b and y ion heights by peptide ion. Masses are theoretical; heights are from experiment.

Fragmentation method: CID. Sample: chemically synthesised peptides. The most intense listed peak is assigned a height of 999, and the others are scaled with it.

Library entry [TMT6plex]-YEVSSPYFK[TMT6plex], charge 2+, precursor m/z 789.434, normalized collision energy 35
376.276 380 y1
392.234 10 y4++
393.234 300 b1
479.266 10 y6++
522.276 999 b2
523.344 609 y2
593.321 170 y8++
621.345 549 b3
686.407 150 y3
708.377 500 b4
783.460 370 y4
795.409 200 b5
870.492 470 y5
892.461 20 b6
957.524 839 y6
1055.525 200 b7
1056.593 579 y7
1185.635 310 y8
1202.593 180 b8

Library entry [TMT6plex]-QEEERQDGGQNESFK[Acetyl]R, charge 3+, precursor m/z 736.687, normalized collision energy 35
345.224 20 y2
358.229 50 b1
451.232 60 b5++
475.738 20 y7++
487.271 100 b2
492.293 20 y3
515.262 40 b6++
572.775 999 b7++
579.325 140 y4
601.286 30 b8++
616.314 250 b3
629.797 20 b9++
654.302 20 y11++
693.826 90 b10++
708.367 180 y5
745.357 80 b4
750.847 30 b11++
796.874 260 y13++
815.369 130 b12++
822.410 50 y6
858.885 50 b13++
861.396 80 y14++
901.458 10 b5
925.917 20 y15++
932.419 80 b14++
1007.490 20 y8
1017.472 150 b15++
1064.512 360 y9
1144.543 30 b7
1179.539 20 y10

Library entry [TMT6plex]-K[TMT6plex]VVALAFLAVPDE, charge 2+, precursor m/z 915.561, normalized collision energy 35
360.140 50 y3
459.209 10 y4
520.865 10 b6++
587.428 20 b1
594.399 140 b7++
650.941 340 b8++
686.497 999 b2
735.994 639 b10++
784.521 629 b11++
785.565 90 b3
842.034 180 b12++
856.602 50 b4
861.435 30 y8
969.686 10 b5
974.519 10 y9
1040.723 20 b6
1187.792 20 b7
1300.876 20 b8
1371.913 20 b9
1470.981 130 b10

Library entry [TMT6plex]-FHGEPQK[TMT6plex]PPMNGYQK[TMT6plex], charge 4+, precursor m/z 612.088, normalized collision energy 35
252.671 20 y2++
257.652 20 b2++
286.163 20 b3++
334.202 10 y3++
350.684 70 b4++
362.713 10 y4++
376.276 160 y1
377.239 50 b1
399.211 40 b5++
428.248 70 b7+++
460.599 20 b8+++
463.240 80 b6++
485.255 10 y6++
492.950 20 b9+++
504.334 200 y2
514.298 60 b2
533.781 20 y7++
536.630 60 b10+++
571.319 40 b3
574.645 60 b11+++
582.308 999 y8++
593.652 130 b12+++
625.678 10 y12+++
641.869 470 b7++
644.685 20 y13+++
648.006 170 b13+++
667.398 20 y3
690.395 50 b8++
700.362 270 b4
724.419 40 y4
738.922 20 b9++
760.937 70 y9++
804.442 40 b10++
824.966 10 y10++
838.462 40 y5
861.464 50 b11++
873.492 140 y11++
889.974 30 b12++
971.506 10 b13++
1066.555 20 y7
1163.608 10 y8

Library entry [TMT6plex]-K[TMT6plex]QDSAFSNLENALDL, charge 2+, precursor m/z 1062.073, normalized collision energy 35
587.428 30 b1
611.845 30 b7++
668.867 90 b8++
725.409 110 b9++
789.930 300 b10++
830.514 240 b3
846.951 390 b11++
882.470 619 b12++
901.463 10 y8
917.546 50 b4
939.012 370 b13++
988.583 150 b5
996.526 999 b14++
1135.651 50 b6
1222.683 20 b7
1293.632 20 y12
1336.726 20 b8
1449.810 30 b9
1578.853 30 b10

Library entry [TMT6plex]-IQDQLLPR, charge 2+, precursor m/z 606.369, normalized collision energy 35
175.119 10 y1
272.172 90 y2
343.254 90 b1
385.256 30 y3
471.313 60 b2
498.340 20 y4
586.340 999 b3
626.398 889 y5
714.398 90 b4
741.425 50 y6
827.482 160 b5
869.484 160 y7
940.567 280 b6
1037.619 30 b7

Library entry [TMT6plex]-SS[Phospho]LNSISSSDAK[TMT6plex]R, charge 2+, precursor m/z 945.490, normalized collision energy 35
317.202 10 b1
484.201 30 b2
490.272 30 y7++
532.377 50 y2
546.814 40 y8++
590.330 30 y9++
597.285 30 b3
603.414 999 y3
647.352 40 y10++
703.894 50 y11++
711.328 90 b4
718.441 170 y4
787.393 120 y12++
798.360 40 b5
805.473 160 y5
858.435 180 b12++
892.505 240 y6
911.444 40 b6
979.537 240 y7
1092.621 110 y8
1172.540 110 b9
1179.653 140 y9
1287.567 370 b10
1293.696 90 y10
1358.604 30 b11
1406.780 150 y11
1573.778 20 y12
1715.862 50 b12

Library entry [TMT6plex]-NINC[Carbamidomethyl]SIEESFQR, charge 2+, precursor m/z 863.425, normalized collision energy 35
303.178 30 y2
344.213 579 b1
398.185 20 y6++
450.246 80 y3
457.297 549 b2
537.278 999 y4
571.340 390 b3
578.259 20 y9++
635.280 140 y10++
666.321 889 y5
691.822 549 y11++
731.371 430 b4
795.363 470 y6
818.403 549 b5
908.447 200 y7
931.487 599 b6
995.479 400 y8
1060.529 889 b7
1155.510 420 y9
1189.572 819 b8
1269.553 779 y10
1276.604 240 b9
1382.637 460 y11
1423.672 120 b10
1551.731 380 b11

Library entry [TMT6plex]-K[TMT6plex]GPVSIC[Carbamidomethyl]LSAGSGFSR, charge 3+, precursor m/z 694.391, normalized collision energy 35
294.218 30 b1++
322.728 60 b2++
371.255 40 b3++
409.219 10 y3
420.789 270 b4++
464.305 559 b5++
466.241 60 y4
521.243 350 y10++
553.273 80 y5
577.785 20 y11++
587.428 190 b1
600.862 999 b7++
610.294 350 y6
621.301 10 y12++
644.450 50 b2
657.404 430 b8++
681.331 230 y7
700.920 230 b9++
736.439 200 b10++
741.502 10 b3
747.872 10 y15++
764.950 110 b11++
768.363 619 y8
808.466 140 b12++
836.976 80 b13++
840.571 60 b4
881.448 310 y9
910.511 110 b14++
927.603 70 b5
954.027 160 b15++
1040.687 70 b6
1041.478 430 y10
1154.562 90 y11
1200.718 20 b7
1241.594 120 y12
1313.802 10 b8
1340.663 10 y13
1437.715 20 y14
1494.737 40 y15

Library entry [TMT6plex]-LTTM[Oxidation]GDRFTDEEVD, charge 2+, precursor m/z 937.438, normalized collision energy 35
692.385 999 b4
756.864 230 b11++
821.385 768 b12++
864.433 461 b6
870.919 845 b13++
1010.443 461 y8

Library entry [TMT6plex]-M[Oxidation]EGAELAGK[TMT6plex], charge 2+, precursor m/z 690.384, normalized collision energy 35
376.276 190 y1
377.206 240 b1
433.297 649 y2
504.334 529 y3
506.248 430 b2
563.270 50 b3
617.418 679 y4
634.307 170 b4
746.461 270 y5
763.349 470 b5
817.498 200 y6
874.520 999 y7
876.433 350 b6
947.471 450 b7
1003.562 430 y8
1004.492 180 b8

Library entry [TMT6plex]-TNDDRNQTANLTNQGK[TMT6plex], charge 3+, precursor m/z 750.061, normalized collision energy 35
331.218 30 b1
376.276 60 y1
416.212 30 b5++
433.297 220 y2
445.261 40 b2
473.233 40 b6++
537.262 40 b7++
560.288 839 b3
561.356 330 y3
587.786 50 b8++
588.333 30 y9++
623.305 80 b9++
675.315 659 b4
680.326 240 b10++
736.868 160 b11++
776.446 280 y5
787.392 549 b12++
831.416 20 b5
844.948 999 y13++
889.530 80 y6
902.461 30 y14++
908.443 170 b14++
936.953 60 b15++
945.459 50 b6
959.482 100 y15++
1003.573 70 y7
1073.517 10 b7
1074.610 50 y8
1174.565 10 b8
1175.658 40 y9
1245.602 20 b9
1303.717 20 y10
1359.645 20 b10
1417.760 30 y11
1472.729 20 b11
1573.777 10 b12

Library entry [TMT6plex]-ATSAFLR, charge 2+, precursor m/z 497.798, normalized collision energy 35
175.119 290 y1
288.203 20 y2
301.207 100 b1
402.255 50 b2
435.271 20 y3
506.309 30 y4
560.324 420 b4
593.341 70 y5
694.388 220 y6
707.393 999 b5
820.477 430 b6

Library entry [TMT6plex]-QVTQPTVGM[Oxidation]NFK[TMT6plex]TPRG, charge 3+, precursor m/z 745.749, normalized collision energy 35
358.229 333 b1
457.297 333 b2
686.403 999 b4
726.895 999 y11++
775.422 333 y12++
889.975 333 y14++
939.509 333 y15++
1040.594 666 b8